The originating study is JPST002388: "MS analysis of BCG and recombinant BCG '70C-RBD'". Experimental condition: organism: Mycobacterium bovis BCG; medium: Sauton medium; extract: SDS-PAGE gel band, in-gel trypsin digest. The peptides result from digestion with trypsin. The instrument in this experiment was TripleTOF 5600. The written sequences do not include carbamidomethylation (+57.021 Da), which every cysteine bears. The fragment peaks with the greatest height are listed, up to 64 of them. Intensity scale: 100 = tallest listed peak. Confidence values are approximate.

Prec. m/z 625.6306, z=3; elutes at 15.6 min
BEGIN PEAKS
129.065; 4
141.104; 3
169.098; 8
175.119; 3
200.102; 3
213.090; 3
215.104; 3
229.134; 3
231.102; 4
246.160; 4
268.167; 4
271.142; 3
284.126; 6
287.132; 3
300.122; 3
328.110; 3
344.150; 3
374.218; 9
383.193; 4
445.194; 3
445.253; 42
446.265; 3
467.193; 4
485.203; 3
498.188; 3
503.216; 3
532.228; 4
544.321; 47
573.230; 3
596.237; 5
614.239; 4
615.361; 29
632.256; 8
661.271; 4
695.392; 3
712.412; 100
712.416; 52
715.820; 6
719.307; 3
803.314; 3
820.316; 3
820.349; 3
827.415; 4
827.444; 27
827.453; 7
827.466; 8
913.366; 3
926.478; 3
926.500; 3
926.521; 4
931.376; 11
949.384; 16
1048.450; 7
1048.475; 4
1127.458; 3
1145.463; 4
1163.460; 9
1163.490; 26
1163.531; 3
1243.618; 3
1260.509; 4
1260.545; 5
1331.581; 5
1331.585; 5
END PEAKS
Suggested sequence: GAASSEESTEVDPAVAQAR
Conf.: secure
Competing matches: none
Calculated mass: 1873.8654 Da
Mass error: +2.5 ppm
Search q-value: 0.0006
Observed mass: 1873.870 Da
Annotation: 175.119 is y(1), 246.160 is y(2), 374.218 is y(3), 445.253 is y(4), 544.321 is y(5), 615.361 is y(6), 712.412 is y(7), 827.444 is y(8), 926.500 is y(9), 1243.618 is y(12), 129.065 is b(2), 200.102 is b(3), 287.132 is b(4), 503.216 is b(6), 632.256 is b(7), 820.316 is b(9), 949.384 is b(10), 1048.450 is b(11), 1163.460 is b(12), 1260.509 is b(13), 1331.581 is b(14), 229.134 is y(2)-NH3, 695.392 is y(7)-NH3, 485.203 is b(6)-H2O, 614.239 is b(7)-H2O, 931.376 is b(10)-H2O, 1145.463 is b(12)-H2O, 141.104 is internal-PA-CO, 169.098 is internal-PA, 215.104 is internal-VD, 268.167 is internal-PAV, 271.142 is internal-AQA, 284.126 is internal-DPA, 383.193 is internal-VDPA, 445.194 is internal-TEVD